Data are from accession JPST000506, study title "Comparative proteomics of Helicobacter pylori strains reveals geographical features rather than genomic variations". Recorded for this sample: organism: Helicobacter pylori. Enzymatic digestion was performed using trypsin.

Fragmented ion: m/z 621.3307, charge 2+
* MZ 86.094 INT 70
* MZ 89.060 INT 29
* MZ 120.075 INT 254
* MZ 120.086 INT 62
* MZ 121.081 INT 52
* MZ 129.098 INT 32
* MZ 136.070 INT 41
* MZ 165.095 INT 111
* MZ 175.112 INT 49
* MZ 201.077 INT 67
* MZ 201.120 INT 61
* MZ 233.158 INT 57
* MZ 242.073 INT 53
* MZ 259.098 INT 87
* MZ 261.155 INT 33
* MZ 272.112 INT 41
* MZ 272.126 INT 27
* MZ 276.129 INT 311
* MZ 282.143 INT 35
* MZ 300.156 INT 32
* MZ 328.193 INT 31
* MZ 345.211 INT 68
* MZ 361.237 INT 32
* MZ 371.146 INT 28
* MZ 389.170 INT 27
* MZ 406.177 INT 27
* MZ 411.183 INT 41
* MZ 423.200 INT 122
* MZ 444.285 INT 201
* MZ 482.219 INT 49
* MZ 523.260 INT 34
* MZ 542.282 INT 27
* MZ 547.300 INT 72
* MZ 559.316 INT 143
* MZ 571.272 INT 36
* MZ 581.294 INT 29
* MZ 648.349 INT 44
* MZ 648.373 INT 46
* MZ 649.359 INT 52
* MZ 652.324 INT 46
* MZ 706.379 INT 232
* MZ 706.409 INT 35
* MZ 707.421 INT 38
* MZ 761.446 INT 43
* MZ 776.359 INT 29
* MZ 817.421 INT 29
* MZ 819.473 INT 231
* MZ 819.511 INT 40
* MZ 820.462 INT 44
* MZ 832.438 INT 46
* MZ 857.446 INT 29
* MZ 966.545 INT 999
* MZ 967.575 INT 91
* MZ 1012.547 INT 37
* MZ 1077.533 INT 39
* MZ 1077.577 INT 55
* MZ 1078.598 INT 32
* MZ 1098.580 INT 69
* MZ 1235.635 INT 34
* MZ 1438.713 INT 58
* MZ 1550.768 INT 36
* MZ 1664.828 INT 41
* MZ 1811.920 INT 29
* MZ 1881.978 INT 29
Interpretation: FQFLFDVGLR
Match confidence: secure, 99%
Modifications: none; Chemical formula: C61H88N14O14; Calculated mass: 1240.6604 Da; Error: -10.9 ppm; Cleavages seen: 5 of 9
Fragment annotation: y4 444.285; y5 559.316; y6 706.379; y7 819.473; y8 966.545; b2 276.129; b3 423.200; y3-NH3 328.193; y5-NH3 542.282; y9-NH3 1077.577; b3-NH3 406.177; imm. L/I 86.094